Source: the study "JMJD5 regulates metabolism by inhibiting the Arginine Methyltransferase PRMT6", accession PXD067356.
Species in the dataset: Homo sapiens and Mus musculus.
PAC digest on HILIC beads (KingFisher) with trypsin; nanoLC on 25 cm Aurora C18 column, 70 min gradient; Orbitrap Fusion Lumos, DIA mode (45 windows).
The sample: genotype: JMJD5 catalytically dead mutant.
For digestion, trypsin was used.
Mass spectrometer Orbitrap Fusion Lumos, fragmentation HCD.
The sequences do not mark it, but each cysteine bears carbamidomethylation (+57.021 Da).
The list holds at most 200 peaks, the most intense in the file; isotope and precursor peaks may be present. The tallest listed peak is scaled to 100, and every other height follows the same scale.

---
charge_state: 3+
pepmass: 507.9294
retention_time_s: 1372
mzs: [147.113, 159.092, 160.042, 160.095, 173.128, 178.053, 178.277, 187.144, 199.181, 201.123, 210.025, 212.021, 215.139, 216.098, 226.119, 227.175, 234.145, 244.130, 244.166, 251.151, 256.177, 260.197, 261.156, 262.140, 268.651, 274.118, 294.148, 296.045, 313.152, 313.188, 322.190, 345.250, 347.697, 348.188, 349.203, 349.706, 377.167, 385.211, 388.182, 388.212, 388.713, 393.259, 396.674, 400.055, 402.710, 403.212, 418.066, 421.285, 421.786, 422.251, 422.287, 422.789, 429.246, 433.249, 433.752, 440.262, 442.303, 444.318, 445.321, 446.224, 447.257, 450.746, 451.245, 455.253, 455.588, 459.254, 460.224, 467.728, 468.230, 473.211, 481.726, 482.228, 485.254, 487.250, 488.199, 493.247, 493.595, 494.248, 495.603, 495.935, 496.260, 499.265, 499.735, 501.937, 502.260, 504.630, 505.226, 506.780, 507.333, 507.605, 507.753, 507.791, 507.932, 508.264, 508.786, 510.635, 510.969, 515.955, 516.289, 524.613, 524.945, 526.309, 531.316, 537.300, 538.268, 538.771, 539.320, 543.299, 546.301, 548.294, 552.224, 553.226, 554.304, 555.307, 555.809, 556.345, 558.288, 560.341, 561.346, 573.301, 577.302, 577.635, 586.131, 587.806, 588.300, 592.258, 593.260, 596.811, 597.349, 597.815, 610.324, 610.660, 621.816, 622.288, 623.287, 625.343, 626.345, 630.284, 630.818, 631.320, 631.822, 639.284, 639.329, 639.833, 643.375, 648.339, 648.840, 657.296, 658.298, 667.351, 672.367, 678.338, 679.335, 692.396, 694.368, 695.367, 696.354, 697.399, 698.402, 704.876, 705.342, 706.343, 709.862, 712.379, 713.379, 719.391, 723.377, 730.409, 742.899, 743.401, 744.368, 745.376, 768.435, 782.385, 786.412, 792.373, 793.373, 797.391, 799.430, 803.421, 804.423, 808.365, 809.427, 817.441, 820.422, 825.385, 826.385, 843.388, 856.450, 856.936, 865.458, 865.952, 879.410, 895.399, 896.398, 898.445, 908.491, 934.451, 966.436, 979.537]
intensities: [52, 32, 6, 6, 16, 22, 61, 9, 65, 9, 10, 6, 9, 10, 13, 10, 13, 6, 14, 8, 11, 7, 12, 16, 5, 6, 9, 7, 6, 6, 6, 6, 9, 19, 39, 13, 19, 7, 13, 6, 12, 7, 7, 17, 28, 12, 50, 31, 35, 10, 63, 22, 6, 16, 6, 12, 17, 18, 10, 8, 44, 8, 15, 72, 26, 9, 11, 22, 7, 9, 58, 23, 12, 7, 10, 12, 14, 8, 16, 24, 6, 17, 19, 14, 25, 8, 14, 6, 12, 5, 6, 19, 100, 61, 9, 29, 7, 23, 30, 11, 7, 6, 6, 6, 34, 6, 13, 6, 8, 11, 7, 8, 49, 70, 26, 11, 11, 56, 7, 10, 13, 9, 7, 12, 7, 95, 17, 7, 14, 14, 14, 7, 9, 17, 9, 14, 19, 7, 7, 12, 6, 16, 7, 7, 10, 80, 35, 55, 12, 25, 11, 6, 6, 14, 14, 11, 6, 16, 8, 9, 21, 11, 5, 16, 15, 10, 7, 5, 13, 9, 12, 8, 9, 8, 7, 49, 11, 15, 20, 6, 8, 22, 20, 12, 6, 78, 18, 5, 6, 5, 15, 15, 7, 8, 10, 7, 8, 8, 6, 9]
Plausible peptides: {"KITVNSSSLSQDDK": "99%"}
Elemental formula: C62H108N18O26; Precursor mass error: -1.2 ppm; Explained intensity: 19%; Bonds covered: 10 of 13; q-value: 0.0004; Order not shown by the fragments: K1-V4
Identified fragments:
- 507.932: precursor+++
- 592.258: y5
- 508.264: precursor+++ isotope
- 147.113: y1
- 792.373: y7
- 502.260: precursor-NH3+++
- 705.342: y6
- 799.430: b8-H2O
- 377.167: y3
- 626.345: b6-NH3
- 593.260: y5 isotope
- 442.303: b4
- 262.140: y2
- 505.226: y4
- 539.320: b5-NH3
- 817.441: b8
- 706.343: y6 isotope
- 793.373: y7 isotope
- 556.345: b5
- 488.199: y4-NH3
- 643.375: b6
- 621.816: b12-H2O++
- 879.410: y8
- 244.130: y2-H2O
- 679.335: b13-H2O++
- 322.190: b6++
- 313.188: b6-H2O++
- 966.436: y9
- 730.409: b7
Likely co-fragmented peptide: LITSQAVHVTTHSK [z=3] - b2 227.175, y2 234.145, y5 573.301, y6 672.367, y7 809.427, y8 908.491, y9 979.537